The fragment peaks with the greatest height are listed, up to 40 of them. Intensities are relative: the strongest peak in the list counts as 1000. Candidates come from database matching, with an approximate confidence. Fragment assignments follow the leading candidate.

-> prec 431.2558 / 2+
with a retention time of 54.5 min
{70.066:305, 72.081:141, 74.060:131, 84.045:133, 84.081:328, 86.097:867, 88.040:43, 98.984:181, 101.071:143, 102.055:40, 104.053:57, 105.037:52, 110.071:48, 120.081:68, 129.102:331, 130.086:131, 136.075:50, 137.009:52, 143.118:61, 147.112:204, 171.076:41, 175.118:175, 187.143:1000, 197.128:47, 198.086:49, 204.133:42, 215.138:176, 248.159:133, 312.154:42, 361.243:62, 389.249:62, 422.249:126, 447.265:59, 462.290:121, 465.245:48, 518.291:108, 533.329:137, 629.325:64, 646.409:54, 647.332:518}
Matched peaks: 74.060 immonium T; 84.045 immonium Q-NH3; 84.081 immonium K-NH3; 86.097 immonium L/I; 101.071 a1; 129.102 y1-H2O; 130.086 y1-NH3; 147.112 y1; 198.086 b2-H2O; 248.159 y2; 312.154 b3-NH3; 361.243 y3; 422.249 precursor-H2O²⁺; 462.290 y4; 533.329 y5; 646.409 y6
Plausible peptides:
1. QSLATLTK: 99%
Chemical formula: C37H68N10O13
Precursor mass error: +0.4 ppm

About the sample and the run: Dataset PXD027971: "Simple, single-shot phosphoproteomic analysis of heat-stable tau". Organisms in this study: Macaca mulatta and Rattus norvegicus. Experimental condition: material: dorsolateral prefrontal cortex; time: 19.5 years of age; age group: aged, low tau phosphorylation; extract: heat-stable fraction, total lysate (unenriched). The digest was prepared with trypsin. Run on Q Exactive.